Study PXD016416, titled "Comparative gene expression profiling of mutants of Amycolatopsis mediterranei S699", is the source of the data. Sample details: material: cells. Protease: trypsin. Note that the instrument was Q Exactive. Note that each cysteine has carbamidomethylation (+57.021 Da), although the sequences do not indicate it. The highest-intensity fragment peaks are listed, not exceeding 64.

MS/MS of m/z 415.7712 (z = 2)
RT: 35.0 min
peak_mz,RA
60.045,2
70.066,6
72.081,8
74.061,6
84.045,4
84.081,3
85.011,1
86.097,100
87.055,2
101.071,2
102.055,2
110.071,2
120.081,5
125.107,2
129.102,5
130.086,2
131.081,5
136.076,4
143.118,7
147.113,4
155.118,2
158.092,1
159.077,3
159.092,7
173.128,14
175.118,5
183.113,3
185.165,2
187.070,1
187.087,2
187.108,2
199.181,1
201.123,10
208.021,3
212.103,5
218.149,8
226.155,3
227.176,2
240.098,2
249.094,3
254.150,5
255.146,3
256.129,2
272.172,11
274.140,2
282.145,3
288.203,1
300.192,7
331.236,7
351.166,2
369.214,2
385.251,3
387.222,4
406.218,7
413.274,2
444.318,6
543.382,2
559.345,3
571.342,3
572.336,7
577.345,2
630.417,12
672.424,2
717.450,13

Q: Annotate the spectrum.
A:
y(1) 147.11
y(2) 218.15
y(3) 331.24
y(4) 444.32
y(5) 543.38
y(6) 630.42
y(7) 717.45
b(2) 201.12
b(4) 387.22
y(1)-H2O 129.10
y(1)-NH3 130.09
b(2)-H2O 183.11
b(4)-H2O 369.21
a(2) 173.13
internal SV 187.11
internal LL-CO 199.18
internal LL 227.18
internal SSV-H2O 256.13
internal SSV 274.14
internal SVL 300.19
internal SVLL 413.27
S immonium 60.05
V immonium 72.08
K-NH3 immonium 84.08
L/I immonium 86.10

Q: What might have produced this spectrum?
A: LSSVLLAK - secure, 99%

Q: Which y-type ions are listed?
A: y1, y2, y3, y4, y5, y6 and y7.

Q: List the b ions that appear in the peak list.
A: b2 and b4.

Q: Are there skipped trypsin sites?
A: No missed sites.

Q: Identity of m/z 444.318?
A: You are looking at y(4) at m/z 444.318, which corresponds to the last 4 residues (LLAK), charge 1+.